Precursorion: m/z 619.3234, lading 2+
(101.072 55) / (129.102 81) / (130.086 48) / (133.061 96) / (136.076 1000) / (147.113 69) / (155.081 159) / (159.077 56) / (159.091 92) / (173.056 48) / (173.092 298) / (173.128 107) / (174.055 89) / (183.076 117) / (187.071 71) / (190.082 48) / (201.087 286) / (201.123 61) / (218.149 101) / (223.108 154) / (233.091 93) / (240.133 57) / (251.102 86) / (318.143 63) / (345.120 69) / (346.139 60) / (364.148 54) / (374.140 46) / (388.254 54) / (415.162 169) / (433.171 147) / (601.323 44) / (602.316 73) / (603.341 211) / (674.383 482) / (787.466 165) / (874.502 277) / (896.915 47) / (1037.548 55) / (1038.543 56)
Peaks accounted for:
Q immonium	101.07
y1-18	129.10
y1-17	130.09
Y immonium	136.08
y1	147.11
int. AS	159.08
a2	173.09
b2-18	183.08
b2	201.09
y2-17	201.12
y2	218.15
int. YS-28	223.11
int. YS-18	233.09
int. YS	251.10
b3-18	346.14
b3	364.15
y4	388.25
b4-18	433.17
y6	603.34
y7	674.38
y8	787.47
y9	874.50
y10	1037.55
y10+i	1038.54
Proposed peptide: EAYSIASQGLAK
P(correct): 0.99
Elemental formula: C54H88N14O19 | Monoisotopic mass: 1236.6350 Da | Precursor mass error: -2.2 ppm | Bonds covered: 8 of 11 | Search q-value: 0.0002

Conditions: The sample was digested using trypsin. Acquisition: HCD on Q Exactive HF.